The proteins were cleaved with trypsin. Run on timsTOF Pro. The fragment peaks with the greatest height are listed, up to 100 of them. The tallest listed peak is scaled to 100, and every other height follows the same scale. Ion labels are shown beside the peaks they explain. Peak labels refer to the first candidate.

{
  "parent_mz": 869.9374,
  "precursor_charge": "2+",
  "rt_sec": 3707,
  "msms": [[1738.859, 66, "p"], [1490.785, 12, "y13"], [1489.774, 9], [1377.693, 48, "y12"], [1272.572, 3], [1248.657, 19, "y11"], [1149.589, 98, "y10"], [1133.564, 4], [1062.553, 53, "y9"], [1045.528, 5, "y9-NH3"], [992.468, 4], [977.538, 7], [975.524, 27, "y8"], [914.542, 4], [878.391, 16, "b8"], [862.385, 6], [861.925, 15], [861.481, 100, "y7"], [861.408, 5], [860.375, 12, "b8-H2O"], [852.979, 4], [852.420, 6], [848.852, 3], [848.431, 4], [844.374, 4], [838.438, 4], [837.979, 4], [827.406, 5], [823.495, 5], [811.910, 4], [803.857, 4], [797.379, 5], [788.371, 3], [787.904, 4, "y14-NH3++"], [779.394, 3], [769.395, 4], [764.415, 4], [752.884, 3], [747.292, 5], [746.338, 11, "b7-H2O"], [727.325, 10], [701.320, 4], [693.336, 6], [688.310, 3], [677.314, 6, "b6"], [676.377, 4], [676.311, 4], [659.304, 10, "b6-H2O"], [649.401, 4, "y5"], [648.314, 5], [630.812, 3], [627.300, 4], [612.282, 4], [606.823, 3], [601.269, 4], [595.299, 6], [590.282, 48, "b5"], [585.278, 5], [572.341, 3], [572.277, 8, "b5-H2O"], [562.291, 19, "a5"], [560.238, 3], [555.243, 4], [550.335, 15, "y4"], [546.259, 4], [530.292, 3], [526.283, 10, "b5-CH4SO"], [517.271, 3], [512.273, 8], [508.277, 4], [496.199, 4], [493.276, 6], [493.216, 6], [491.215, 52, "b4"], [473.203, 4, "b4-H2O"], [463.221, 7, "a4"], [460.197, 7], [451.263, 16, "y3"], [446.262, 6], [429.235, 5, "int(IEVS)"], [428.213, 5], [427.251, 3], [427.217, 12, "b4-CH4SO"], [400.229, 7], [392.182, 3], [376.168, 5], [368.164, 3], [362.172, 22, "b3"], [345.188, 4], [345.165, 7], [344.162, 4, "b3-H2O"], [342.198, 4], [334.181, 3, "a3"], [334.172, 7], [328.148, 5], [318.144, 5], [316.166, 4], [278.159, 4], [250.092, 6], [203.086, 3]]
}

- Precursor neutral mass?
  Applying (m/z − 1.00728) × 2 yields 1737.860 Da.

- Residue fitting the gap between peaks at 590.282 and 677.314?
  The gap comes to 87.032. The residue that fits is serine (S), residue mass 87.032.

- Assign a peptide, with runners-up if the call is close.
  M(+15.99)TIEVSSNPDVVYLR
Confidence: 99%